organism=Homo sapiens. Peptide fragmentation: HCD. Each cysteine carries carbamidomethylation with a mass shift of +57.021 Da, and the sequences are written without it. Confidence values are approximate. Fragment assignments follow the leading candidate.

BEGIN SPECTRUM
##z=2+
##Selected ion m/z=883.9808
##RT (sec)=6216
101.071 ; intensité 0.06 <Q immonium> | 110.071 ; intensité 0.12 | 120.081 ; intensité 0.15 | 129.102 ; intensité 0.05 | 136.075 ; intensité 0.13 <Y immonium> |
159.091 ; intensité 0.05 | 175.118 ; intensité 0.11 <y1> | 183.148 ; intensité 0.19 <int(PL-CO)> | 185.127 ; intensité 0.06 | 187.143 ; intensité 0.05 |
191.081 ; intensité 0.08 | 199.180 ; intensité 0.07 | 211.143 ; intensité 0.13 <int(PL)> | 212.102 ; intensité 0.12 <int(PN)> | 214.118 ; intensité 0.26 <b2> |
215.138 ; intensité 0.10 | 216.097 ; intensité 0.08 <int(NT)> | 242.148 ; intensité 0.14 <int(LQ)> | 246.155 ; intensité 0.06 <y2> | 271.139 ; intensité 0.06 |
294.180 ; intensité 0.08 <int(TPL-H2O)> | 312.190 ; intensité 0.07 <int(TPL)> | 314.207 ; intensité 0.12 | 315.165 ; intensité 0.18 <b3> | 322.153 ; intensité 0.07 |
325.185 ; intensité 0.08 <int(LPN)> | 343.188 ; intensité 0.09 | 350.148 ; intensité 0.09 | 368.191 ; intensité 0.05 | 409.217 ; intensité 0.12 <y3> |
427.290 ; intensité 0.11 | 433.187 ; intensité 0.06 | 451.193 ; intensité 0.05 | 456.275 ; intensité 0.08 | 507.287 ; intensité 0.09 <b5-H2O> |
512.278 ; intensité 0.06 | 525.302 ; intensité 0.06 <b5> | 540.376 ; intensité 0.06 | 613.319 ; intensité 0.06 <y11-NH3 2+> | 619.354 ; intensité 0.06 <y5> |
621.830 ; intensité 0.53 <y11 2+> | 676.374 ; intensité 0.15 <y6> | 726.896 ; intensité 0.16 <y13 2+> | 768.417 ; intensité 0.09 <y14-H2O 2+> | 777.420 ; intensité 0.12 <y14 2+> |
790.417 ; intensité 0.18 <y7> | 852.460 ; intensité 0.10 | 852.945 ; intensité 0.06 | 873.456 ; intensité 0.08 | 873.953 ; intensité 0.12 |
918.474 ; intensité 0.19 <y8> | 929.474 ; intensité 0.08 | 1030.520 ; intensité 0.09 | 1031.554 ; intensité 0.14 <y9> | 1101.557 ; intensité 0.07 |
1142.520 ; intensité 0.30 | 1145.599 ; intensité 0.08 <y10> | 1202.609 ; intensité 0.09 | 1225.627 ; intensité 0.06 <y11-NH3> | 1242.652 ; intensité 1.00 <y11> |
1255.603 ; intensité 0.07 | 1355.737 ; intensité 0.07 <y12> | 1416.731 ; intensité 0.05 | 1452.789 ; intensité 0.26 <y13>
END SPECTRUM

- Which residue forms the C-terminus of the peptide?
  It is arginine (R).

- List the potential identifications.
  VNTPLPNLQNGPIYAR
Conf.: 0.99

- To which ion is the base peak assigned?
  m/z 1242.652 represents y11, namely the last 11 residues (PNLQNGPIYAR), charge 1+.

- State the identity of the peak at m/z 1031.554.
  Ion: y9. m/z: 1031.554. Corresponds to the last 9 residues (LQNGPIYAR), charge 1+.

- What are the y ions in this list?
  y1, y2, y3, y5, y6, y7, y8, y9, y10, y11, y12, y13 and y14.

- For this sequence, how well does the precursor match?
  -0.3 ppm, based on a calculated m/z of 883.9810.